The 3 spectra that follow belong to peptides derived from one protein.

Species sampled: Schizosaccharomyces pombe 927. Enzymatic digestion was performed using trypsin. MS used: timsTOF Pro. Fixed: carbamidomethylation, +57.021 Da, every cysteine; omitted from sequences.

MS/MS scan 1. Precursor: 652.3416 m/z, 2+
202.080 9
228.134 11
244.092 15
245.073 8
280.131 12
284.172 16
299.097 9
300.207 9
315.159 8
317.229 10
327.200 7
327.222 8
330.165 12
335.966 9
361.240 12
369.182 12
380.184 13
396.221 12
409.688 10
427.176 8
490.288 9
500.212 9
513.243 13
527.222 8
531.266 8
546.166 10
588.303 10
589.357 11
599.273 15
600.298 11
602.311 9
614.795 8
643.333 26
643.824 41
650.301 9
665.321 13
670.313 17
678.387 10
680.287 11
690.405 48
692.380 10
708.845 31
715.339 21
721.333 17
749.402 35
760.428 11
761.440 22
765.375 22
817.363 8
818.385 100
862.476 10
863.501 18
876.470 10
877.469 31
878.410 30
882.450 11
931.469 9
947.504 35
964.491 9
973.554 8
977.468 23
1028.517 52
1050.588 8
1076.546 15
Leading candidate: QDLADATVETLK
Match probability: 99%
Identified fragments: 244.092 b2 | 330.165 internal-TVE | 361.240 y3 | 490.288 y4 | 588.303 y11²⁺ | 589.357 y5 | 643.333 precursor-H2O²⁺ | 643.824 precursor-NH3²⁺ | 690.405 y6 | 761.440 y7 | 876.470 y8 | 947.504 y9

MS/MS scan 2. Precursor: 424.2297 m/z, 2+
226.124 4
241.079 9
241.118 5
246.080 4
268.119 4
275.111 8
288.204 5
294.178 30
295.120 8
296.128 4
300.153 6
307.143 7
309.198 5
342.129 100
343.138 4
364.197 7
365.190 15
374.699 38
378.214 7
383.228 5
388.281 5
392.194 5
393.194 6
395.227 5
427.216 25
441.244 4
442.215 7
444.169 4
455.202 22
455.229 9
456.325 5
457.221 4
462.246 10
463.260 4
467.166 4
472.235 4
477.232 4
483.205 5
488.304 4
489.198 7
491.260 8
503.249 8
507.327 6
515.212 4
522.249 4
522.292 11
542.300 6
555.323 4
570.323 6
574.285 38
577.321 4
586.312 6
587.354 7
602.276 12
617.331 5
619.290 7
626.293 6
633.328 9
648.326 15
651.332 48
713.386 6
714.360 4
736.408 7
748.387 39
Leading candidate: VPEDIFK
Match probability: 98%
Identified fragments: 294.178 y2 | 342.129 internal-PED | 374.699 y6²⁺ | 522.292 y4 | 633.328 y5-H2O | 651.332 y5 | 748.387 y6

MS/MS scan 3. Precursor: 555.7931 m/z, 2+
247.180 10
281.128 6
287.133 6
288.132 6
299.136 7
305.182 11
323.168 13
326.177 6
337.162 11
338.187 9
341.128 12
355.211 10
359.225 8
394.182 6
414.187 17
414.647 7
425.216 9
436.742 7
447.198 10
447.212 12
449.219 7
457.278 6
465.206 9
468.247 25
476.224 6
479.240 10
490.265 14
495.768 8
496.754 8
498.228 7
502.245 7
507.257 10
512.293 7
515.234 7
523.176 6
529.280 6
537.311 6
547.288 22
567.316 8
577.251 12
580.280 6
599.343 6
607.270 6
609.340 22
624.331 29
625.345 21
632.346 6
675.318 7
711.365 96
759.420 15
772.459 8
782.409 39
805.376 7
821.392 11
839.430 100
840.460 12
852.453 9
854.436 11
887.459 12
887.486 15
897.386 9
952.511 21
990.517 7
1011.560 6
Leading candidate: TGLGASGVYSAK
Match probability: 99%
Identified fragments: 305.182 y3 | 468.247 y4 | 496.754 y11-NH3²⁺ | 547.288 precursor-NH3²⁺ | 567.316 y5 | 624.331 y6 | 711.365 y7 | 782.409 y8 | 839.430 y9 | 952.511 y10

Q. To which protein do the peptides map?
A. 26S proteasome regulatory subunit rpn1 (rpn1, P87048).

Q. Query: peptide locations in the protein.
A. VPEDIFK (341-347), TGLGASGVYSAK (355-366), QDLADATVETLK (569-580).

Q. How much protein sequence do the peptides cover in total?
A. The coverage comes to 31 of 891 residues, or 3%.